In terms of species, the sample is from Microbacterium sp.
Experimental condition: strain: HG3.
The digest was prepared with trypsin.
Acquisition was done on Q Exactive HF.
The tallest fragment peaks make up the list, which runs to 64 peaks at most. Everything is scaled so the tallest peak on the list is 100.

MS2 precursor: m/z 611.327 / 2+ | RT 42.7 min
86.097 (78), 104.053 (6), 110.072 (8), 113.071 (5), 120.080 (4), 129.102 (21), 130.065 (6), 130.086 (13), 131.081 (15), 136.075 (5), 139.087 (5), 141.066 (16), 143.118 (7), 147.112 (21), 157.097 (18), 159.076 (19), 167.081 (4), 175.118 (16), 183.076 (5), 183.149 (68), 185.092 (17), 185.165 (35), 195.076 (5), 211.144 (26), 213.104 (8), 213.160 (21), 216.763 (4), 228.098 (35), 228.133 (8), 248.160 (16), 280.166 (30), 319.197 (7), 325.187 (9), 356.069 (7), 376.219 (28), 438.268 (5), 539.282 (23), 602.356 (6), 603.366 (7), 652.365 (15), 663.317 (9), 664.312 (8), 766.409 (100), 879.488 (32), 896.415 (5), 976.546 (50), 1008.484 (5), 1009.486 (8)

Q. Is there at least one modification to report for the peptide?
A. No, none to report.

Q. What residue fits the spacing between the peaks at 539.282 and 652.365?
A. They sit 113.083 apart, and that matches leucine or isoleucine (L/I) (residue mass 113.084).

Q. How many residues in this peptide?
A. Its length is 12 residues.

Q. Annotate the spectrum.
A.
147.112,y1 +K
248.160,y2 +T
319.197,y3 +A
376.219,y4 +G
539.282,y5 +Y
652.365,y6 +L
766.409,y7 +N
879.488,y8 +I
976.546,y9 +P
159.076,b2 +AS
129.102,y1-H2O
130.086,y1-NH3
141.066,b2-H2O
228.098,b3-H2O
131.081,a2
157.097,int SP-CO
167.081,int SP-H2O
183.149,int PI-CO
185.092,int SP
211.144,int PI
228.133,int IN
325.187,int PIN
438.268,int PINL
86.097,Imm-L/I
136.075,Imm-Y

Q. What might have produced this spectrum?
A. ASSPINLYGATK
Certainty: secure

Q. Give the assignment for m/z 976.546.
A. That peak, m/z 976.546, is y9: the last 9 residues (PINLYGATK), charge 1+.

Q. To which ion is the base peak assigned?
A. m/z 766.409 is assigned as y7, that is, the last 7 residues (NLYGATK), charge 1+.